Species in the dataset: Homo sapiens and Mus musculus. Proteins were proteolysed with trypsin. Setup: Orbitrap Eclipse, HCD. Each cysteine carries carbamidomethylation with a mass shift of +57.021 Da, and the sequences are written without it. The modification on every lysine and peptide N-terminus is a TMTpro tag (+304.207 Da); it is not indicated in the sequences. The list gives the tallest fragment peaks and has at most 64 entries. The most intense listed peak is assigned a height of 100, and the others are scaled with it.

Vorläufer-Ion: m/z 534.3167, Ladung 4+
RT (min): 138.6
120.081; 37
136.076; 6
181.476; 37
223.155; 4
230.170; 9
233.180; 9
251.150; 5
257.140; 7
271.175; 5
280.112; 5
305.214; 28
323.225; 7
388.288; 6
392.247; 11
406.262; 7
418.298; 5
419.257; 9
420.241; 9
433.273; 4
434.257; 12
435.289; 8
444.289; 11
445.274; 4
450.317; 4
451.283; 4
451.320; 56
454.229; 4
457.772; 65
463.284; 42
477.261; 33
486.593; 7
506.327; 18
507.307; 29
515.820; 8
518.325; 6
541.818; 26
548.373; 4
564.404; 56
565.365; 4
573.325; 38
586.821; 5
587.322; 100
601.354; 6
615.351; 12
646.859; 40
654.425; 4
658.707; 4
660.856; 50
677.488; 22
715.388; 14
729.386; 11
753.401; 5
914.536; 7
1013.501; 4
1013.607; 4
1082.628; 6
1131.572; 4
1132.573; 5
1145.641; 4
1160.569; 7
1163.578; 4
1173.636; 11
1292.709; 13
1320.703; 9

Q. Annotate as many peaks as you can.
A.
120.08	imm F
223.16	internal-HL-CO
251.15	internal-HL
271.18	b2-NH3++
305.21	whole tag
451.32	y1
454.23	internal-PLQD
457.77	b5++
486.59	b9+++
507.31	b6++
564.40	y2
587.32	b7++
654.43	b3-NH3
660.86	b8++
677.49	y3
729.39	b9++
914.54	b5
1013.61	b6
1145.64	a7
1173.64	b7
1292.71	a8
1320.70	b8

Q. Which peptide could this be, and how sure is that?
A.
- RPLQDVCFHLLK (99%)

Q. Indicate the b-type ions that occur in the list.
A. b5, b6, b7, b8 and b9.

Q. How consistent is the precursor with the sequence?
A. The calculated m/z comes out at 534.3167, for an error of 0.0 ppm.

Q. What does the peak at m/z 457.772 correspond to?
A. m/z 457.772 is identified as b5++, representing the first 5 residues (RPLQD), charge 2+.

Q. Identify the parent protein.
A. Nuclear pore complex protein Nup98-Nup96 (Nup98, Q6PFD9, Mus musculus), residues 1485 to 1496.